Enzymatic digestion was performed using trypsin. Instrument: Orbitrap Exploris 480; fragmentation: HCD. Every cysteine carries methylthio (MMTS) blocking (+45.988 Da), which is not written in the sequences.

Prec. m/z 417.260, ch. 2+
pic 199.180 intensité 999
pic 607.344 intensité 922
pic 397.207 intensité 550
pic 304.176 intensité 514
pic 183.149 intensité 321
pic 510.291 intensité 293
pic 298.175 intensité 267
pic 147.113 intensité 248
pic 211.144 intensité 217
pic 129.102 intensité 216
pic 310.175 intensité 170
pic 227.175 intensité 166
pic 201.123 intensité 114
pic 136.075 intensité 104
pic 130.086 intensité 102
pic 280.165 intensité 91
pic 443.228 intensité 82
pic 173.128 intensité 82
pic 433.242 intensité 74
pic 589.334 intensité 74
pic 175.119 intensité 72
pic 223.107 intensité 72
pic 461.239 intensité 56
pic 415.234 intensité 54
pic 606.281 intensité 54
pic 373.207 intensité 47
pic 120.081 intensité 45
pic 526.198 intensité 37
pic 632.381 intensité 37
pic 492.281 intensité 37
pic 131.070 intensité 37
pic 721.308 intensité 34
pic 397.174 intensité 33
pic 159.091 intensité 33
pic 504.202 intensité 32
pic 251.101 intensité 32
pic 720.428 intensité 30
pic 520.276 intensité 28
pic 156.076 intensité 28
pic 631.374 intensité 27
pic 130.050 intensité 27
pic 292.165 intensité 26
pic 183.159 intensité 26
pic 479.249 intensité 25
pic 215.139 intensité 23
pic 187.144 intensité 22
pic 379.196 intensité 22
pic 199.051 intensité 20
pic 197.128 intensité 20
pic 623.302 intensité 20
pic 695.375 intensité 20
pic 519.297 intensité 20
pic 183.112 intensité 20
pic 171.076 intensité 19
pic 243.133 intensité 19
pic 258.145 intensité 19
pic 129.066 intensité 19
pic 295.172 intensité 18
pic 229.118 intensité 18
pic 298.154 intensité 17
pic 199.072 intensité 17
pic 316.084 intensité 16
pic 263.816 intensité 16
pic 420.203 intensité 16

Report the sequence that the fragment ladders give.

In neutral form, the 2+ precursor at m/z 417.260 has a mass of 832.505 Da.

y ladder as read from the C-terminus, with water plus a proton (19.018) as the base:
y1 147.113: +128.095 = K
y2 310.175: +163.062 = Y
y3 397.207: +87.032 = S
y4 510.291: +113.084 = L/I
y5 607.344: +97.053 = P
y6 720.428: +113.084 = L/I
Between the last y ion and the whole peptide (MH+): 113.08 = L/I

The assignment is LLPLSYK, and calculation gives its mass as 832.506 Da. Telling L from I takes more than these masses.

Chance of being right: 0.99
Ion assignments: 129.102: y(1)-H2O, 130.086: y(1)-NH3, 136.075: imm Y, 147.113: y(1), 173.128: int LS-CO, 183.112: int LS-H2O, 183.149: int LP-CO, 199.180: a(2), 201.123: int LS, 211.144: int LP, 223.107: int SY-CO, 227.175: b(2), 251.101: int SY, 280.165: int PLS-H2O, 292.165: y(2)-H2O, 295.172: y(5)-H2O++, 298.175: int PLS, 304.176: y(5)++, 310.175: y(2), 379.196: y(3)-H2O, 397.207: y(3), 461.239: int PLSY, 492.281: y(4)-H2O, 510.291: y(4), 589.334: y(5)-H2O, 607.344: y(5), 720.428: y(6)